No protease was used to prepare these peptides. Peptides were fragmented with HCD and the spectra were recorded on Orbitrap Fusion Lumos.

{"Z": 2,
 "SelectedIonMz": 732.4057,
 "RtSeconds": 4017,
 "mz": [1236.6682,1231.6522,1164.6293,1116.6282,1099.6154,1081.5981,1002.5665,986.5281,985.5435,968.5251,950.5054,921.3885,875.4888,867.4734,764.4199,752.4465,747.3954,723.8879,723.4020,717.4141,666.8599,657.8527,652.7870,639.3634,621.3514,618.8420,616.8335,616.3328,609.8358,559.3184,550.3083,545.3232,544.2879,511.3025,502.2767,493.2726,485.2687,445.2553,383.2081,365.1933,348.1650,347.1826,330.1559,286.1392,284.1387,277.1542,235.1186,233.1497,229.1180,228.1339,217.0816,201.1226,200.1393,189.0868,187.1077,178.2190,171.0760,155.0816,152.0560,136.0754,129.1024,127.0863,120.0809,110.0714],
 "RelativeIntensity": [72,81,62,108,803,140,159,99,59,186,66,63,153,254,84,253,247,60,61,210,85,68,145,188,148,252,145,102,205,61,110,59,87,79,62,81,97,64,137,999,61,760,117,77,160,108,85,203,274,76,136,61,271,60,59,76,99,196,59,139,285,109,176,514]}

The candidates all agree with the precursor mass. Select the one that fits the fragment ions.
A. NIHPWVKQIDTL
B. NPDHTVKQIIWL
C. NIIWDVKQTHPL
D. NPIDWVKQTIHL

A (NIHPWVKQIDTL).

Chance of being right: 99%
Explained peaks: 110.0714 imm(H), 189.0868 DT-CO internal, 200.1393 a2, 201.1226 ID-CO internal, 217.0816 DT internal, 228.1339 b2, 229.1180 ID internal, 233.1497 y2, 235.1186 HP internal, 284.1387 PW internal, 347.1826 b3-H2O, 348.1650 b3-NH3, 365.1933 b3, 383.2081 PWV internal, 485.2687 KQID internal, 493.2726 b8-H2O++, 502.2767 b8++, 511.3025 PWVK internal, 550.3083 y9++, 609.8358 y10-H2O++, 616.3328 b10++, 616.8335 b10++ 13C, 618.8420 y10++, 639.3634 PWVKQ internal, 657.8527 b11-H2O++, 666.8599 b11++, 717.4141 y6, 723.4020 precursor-H2O++, 723.8879 precursor-NH3++, 747.3954 b6, 752.4465 PWVKQI internal, 875.4888 b7, 985.5435 b8-H2O, 986.5281 b8-NH3, 1002.5665 y8, 1081.5981 y9-H2O, 1099.6154 y9, 1116.6282 b9, 1231.6522 b10, 1236.6682 y10